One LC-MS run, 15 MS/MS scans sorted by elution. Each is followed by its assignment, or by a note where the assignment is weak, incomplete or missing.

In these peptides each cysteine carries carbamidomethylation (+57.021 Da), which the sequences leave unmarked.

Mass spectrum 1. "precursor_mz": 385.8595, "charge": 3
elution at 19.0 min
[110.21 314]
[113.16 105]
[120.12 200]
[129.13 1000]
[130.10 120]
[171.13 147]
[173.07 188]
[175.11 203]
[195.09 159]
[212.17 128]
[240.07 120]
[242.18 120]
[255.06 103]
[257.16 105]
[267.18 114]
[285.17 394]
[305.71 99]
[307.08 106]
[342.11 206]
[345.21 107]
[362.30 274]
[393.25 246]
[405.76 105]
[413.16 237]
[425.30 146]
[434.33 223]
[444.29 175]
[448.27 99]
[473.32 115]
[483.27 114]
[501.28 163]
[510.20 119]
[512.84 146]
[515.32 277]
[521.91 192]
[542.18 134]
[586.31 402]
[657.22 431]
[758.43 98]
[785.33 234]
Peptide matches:
* IGSLKDEAGHE (99%)
Ions assigned: y6 at 657.22; y2 at 285.17; immonium H at 110.21; y7²⁺ at 393.25; y4 at 413.16; y7 at 785.33; y3 at 342.11; y10²⁺ at 521.91; b2 at 171.13; y10-H2O²⁺ at 512.84; y5 at 542.18

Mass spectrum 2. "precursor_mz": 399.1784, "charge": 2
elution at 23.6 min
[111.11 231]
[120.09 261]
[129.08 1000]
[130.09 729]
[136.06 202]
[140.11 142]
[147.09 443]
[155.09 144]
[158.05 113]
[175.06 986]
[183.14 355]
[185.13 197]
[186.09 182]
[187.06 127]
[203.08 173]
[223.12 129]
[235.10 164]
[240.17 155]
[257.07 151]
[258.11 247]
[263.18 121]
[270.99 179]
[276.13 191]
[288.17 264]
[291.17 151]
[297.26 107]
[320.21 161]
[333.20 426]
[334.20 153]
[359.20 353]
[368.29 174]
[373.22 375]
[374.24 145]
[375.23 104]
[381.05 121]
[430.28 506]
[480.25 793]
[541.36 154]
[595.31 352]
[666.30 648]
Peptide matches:
* MADFGEK (98%)
Ions assigned: y1-H2O at 129.08; a2 at 175.06; y4 at 480.25; y6 at 666.30; y1 at 147.09; y3 at 333.20; y5 at 595.31; immonium F at 120.09; y2-H2O at 258.11; b2-H2O at 185.13; y2 at 276.13; b2 at 203.08

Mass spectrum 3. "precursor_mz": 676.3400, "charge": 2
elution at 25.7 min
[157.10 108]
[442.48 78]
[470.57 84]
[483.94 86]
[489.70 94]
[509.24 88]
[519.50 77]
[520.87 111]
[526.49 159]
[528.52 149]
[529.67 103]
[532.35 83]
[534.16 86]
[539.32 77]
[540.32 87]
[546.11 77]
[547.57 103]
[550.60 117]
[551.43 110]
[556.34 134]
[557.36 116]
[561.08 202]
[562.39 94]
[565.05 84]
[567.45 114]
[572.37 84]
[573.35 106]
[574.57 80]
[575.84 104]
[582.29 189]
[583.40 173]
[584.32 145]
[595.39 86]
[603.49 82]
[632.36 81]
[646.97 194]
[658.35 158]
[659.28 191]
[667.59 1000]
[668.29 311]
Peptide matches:
* RPMQAPPMNGPR (55%)
Ions assigned: parent-H2O²⁺ at 667.59; parent-NH3²⁺ at 668.29; a5 or y5-H2O at 556.34; y1-H2O at 157.10

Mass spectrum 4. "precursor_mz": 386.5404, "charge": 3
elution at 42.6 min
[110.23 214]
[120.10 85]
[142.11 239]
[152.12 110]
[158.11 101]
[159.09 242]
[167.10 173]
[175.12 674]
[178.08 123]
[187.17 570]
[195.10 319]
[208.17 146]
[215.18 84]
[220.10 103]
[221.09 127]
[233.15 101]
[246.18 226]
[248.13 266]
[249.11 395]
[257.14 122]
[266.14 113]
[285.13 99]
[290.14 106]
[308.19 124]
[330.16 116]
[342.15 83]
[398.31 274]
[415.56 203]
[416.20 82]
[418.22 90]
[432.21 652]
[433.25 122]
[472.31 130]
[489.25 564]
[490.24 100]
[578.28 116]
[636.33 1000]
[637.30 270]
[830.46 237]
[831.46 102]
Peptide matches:
* LTLGHFAQDR (98%)
Ions assigned: y5 at 636.33; y1 at 175.12; a2 at 187.17; y4 at 489.25; y5 isotope at 637.30; y7 at 830.46; immonium H at 110.23; y8²⁺ or y4-NH3 at 472.31; y2 at 290.14; y7 isotope at 831.46; y1-NH3 at 158.11; y4 isotope at 490.24; y3 at 418.22; immonium F at 120.10; b2 at 215.18

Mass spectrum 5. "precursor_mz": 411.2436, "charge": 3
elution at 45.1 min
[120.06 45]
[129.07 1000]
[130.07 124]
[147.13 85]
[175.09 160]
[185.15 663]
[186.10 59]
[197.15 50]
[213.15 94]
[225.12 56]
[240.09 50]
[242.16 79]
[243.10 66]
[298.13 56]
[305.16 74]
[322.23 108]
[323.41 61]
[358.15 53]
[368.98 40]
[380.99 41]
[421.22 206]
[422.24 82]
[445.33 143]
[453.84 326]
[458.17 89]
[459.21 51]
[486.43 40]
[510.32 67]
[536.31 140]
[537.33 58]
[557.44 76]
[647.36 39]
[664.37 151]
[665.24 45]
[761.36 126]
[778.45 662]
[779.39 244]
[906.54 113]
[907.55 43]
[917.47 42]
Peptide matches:
* LVIKNQDVFR (99%)
Ions assigned: a2 at 185.15; y6 at 778.45; y7²⁺ at 453.84; y6 isotope at 779.39; y3 at 421.22; y1 at 175.09; y5 at 664.37; y4 at 536.31; y6-NH3 at 761.36; y7 at 906.54; y2 at 322.23; b2 at 213.15; y3 isotope at 422.24; y2-NH3 at 305.16; y8²⁺ at 510.32; y4 isotope at 537.33; immonium F at 120.06; y5 isotope at 665.24; y7 isotope at 907.55; y5-NH3 at 647.36

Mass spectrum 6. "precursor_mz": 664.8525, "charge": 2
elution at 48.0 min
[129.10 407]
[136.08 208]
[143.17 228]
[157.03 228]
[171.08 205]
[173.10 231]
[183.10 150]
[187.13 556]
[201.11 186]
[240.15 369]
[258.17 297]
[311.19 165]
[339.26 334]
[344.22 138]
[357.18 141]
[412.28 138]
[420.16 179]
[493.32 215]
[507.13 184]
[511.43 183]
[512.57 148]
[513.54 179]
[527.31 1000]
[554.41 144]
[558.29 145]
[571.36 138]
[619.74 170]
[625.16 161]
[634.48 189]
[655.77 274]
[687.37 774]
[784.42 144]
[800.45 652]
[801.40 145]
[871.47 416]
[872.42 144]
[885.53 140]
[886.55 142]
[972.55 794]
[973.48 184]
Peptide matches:
* GVTVTALCPGPTR (99%)
Ions assigned: y5 at 527.31; y9 at 972.55; y6 at 687.37; y7 at 800.45; y8 at 871.47; a2 at 129.10; b3-H2O at 240.15; b4-H2O at 339.26; b3 at 258.17; parent-H2O²⁺ at 655.77; b2 at 157.03; y9 isotope at 973.48; y7 isotope at 801.40; y8 isotope at 872.42; b8-H2O at 784.42; b4 at 357.18; y4-H2O at 412.28; y6²⁺ at 344.22

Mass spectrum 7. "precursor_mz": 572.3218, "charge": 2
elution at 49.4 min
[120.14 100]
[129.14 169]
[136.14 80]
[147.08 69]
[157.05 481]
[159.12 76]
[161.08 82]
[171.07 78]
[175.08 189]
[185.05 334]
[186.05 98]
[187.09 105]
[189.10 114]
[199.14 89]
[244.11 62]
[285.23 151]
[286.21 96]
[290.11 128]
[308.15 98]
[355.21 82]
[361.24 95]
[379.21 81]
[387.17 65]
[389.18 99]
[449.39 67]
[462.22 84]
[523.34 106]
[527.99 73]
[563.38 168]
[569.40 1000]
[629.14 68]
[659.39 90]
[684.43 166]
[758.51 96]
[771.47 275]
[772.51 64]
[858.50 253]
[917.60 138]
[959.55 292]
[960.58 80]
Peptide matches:
* ALTSSDPALLR (98%)
Ions assigned: y5 at 569.40; a2 or y1-H2O at 157.05; b2 at 185.05; y9 at 959.55; y7 at 771.47; y8 at 858.50; y1 at 175.08; parent-H2O²⁺ at 563.38; y6 at 684.43; y5²⁺ at 285.23; b3 at 286.21; b4-H2O at 355.21; y9 isotope at 960.58; y10-H2O²⁺ at 527.99; y7 isotope at 772.51

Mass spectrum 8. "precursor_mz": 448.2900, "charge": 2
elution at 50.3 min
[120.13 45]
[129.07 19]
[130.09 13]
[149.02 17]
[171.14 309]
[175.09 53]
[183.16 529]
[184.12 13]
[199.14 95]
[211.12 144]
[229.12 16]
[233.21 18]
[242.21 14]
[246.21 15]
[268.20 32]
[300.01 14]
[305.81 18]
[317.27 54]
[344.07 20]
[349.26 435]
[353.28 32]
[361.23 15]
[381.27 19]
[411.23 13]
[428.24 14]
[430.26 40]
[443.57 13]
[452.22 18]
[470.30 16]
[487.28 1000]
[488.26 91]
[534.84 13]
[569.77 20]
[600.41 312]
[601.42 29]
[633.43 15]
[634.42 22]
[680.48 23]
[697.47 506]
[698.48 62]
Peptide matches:
* IVPVGLAAR (90%)
Ions assigned: y5 at 487.28; y5 isotope at 488.26; y3 at 317.27; y1 at 175.09; y4 at 430.26

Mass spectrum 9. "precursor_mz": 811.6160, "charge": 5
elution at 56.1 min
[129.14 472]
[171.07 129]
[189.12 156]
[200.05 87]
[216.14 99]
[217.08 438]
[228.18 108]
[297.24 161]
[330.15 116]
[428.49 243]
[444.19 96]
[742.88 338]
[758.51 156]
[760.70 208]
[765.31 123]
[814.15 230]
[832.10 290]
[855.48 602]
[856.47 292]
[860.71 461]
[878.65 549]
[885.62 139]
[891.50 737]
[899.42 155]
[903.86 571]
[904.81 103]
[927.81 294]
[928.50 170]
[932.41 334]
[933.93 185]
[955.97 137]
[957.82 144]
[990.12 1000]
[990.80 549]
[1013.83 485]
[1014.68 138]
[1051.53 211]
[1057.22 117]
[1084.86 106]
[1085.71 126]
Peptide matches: unassigned

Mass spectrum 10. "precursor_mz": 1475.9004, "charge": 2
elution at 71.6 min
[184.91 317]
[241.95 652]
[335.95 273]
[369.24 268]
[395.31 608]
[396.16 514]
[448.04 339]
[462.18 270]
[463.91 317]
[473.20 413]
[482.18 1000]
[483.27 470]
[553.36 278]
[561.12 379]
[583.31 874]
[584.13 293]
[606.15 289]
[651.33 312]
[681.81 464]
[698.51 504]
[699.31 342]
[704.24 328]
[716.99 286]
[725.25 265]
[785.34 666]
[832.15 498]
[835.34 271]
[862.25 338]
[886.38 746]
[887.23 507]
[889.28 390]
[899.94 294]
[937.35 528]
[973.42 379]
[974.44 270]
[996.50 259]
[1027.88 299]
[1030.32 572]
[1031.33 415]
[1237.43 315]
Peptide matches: no reliable match

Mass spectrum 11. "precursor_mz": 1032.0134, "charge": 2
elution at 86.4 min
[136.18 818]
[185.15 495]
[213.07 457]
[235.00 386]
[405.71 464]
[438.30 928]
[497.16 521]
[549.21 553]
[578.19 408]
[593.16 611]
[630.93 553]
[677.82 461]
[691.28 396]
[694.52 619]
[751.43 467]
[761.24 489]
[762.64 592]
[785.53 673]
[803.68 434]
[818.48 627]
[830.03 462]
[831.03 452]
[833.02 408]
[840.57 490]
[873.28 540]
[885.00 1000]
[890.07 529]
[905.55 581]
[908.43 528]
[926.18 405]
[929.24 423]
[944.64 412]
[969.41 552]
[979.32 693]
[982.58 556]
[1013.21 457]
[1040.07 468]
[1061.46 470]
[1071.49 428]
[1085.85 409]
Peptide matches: unknown

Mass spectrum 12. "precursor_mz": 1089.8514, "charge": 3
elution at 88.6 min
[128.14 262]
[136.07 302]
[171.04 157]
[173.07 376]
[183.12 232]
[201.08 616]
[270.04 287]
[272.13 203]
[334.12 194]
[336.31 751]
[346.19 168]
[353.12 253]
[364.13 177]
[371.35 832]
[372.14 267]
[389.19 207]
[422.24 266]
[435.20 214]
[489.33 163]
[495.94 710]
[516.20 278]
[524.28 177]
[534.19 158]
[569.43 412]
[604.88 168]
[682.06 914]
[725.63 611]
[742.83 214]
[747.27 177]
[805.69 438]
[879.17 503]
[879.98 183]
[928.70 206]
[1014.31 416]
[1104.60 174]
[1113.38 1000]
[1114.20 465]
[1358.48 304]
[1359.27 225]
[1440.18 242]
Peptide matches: unidentified

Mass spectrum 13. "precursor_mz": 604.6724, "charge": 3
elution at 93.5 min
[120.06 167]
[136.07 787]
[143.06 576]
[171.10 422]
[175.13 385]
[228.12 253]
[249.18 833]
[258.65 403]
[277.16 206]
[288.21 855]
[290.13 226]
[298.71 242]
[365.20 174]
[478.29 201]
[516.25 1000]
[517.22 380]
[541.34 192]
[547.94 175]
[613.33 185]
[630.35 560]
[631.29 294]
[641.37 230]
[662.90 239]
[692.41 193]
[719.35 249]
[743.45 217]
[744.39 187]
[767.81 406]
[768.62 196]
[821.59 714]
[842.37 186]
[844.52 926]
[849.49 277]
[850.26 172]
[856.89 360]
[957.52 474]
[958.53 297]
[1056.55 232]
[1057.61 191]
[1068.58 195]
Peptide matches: no confident match

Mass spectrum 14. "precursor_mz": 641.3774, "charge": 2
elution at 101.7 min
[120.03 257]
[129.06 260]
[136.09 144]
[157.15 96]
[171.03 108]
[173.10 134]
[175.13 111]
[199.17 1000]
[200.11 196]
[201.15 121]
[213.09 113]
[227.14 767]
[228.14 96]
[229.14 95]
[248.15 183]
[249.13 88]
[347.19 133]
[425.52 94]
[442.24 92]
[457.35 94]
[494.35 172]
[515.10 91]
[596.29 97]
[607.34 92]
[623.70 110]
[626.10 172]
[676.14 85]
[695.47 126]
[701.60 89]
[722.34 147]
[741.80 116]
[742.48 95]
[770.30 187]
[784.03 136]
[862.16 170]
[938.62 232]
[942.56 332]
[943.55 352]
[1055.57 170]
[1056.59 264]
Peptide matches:
* LLIGDYLFVTK (99%)
Ions assigned: a2 at 199.17; b2 at 227.14; y8 at 942.56; y1-H2O at 129.06; immonium F at 120.03; y6 or b7-H2O at 770.30; y2 at 248.15; y4 at 494.35; y9 at 1055.57; immonium Y at 136.09; y3 at 347.19; y5 at 607.34

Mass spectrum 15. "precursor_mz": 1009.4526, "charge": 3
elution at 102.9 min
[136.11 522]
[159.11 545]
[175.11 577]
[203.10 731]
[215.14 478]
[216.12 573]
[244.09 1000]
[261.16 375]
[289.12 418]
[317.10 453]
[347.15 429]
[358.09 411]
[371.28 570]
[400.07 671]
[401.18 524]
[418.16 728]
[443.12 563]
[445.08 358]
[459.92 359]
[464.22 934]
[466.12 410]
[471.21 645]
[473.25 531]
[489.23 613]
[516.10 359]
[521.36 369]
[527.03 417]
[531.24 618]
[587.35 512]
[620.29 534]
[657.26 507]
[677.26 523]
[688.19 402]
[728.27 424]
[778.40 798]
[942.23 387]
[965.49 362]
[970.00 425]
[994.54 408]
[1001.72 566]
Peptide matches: unknown

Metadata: The study covers Rhizobium sp. Leaf68 and Sphingomonas sp. Leaf257. Two leaf commensal bacteria, Sphingomonas Leaf257 and Rhizobium Leaf68, were recovered from Arabidopsis phyllosphere after mono- or co-colonization and their proteomes compared. Growth on agar served as a reference to in planta conditions. The aim was to test whether co-occurrence shifts proteome allocation. Protein digestion was performed with trypsin. Fragmentation by HCD; spectra measured on Orbitrap Fusion. Fragment tolerance: 0.5 m/z.